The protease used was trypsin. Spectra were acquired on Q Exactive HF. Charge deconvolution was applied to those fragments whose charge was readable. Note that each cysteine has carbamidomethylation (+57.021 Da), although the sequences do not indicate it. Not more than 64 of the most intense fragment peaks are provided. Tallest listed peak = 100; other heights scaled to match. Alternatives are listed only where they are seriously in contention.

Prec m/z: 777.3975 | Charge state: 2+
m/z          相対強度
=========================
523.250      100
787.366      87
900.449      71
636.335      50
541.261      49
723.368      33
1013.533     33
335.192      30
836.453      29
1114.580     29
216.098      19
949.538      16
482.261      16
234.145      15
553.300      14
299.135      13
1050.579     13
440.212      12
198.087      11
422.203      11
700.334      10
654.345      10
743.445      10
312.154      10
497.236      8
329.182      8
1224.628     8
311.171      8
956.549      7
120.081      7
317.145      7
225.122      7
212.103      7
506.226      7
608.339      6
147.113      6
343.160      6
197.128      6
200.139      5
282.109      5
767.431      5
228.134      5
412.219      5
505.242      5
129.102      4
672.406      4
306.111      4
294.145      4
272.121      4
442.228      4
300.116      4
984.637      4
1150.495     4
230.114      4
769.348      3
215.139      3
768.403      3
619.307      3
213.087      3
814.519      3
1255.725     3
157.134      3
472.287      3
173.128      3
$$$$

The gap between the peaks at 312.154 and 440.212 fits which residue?
The residue matching the gap of 128.058 is glutamine (Q), residue mass 128.059.

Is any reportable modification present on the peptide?
Yes, this peptide has cyclisation to pyroglutamate on the N-terminus and oxidation on M9.

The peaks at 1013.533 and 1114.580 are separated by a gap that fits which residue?
Subtraction gives 101.047, which matches the residue mass of threonine (T) (101.048).

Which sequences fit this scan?
(-17.03)-QLSQTLISM(+15.99)AFTSK
Confidence in the match: almost certain

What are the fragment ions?
120.081: imm. F, 129.102: y1-H2O+, 147.113: y1+, 197.128: a2+, 198.087: int. SQ-H2O, 212.103: int. QT-H2O, 215.139: int. TL, 216.098: int. SQ, 225.122: b2+, 230.114: int. QT, 234.145: y2+, 294.145: b3-H2O+, 299.135: int. SQT-H2O, 306.111: int. SM(+15.99)A, 311.171: int. LSQ-H2O, 312.154: b3+, 317.145: int. SQT, 329.182: int. LSQ, 335.192: y3+, 412.219: a4+, 422.203: b4-H2O+, 440.212: b4+, 482.261: y4+, 523.250: b5-H2O+, 541.261: b5+, 553.300: y5+, 636.335: b6-H2O+, 654.345: b6+, 700.334: y6+, 723.368: y7-CH4SO+, 767.431: b7+, 769.348: y7-H2O+, 787.366: y7+, 836.453: b8-H2O+, 900.449: y8+, 949.538: y9-CH4SO+, 1013.533: y9+, 1050.579: y10-CH4SO+, 1114.580: y10+, 1224.628: y11-H2O+

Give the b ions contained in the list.
b2, b3, b4, b5, b6 and b7.

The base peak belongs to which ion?
That peak, m/z 523.250, is b5-H2O+: the first 5 residues (QLSQT), charge 1+ after loss of water.